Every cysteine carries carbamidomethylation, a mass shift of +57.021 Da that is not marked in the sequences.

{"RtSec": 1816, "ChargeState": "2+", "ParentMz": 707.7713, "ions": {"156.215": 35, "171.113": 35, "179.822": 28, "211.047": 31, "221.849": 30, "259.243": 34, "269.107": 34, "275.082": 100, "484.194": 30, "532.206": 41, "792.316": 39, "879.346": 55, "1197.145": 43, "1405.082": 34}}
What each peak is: 532.206 is y4, 792.316 is y6 +PY, 879.346 is y7 +S, 275.082 is b2 +NC, 269.107 is int HM
Likeliest peptide: NCNFSPYHMNM
Reliability: fairly high, 90%
Could also be: n/a
Modified residues: only the fixed ones; Mass error: +1.2 ppm; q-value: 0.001; Observed mass: 1413.528 Da; Residues whose order the peaks leave open: N1-C2, N3-F4, P6-Y7, H8-M11

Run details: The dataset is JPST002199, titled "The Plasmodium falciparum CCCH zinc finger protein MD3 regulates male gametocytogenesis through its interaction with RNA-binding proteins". Sample details: organism: Plasmodium falciparum. Protease for the digest: trypsin. Fragmentation used: HCD.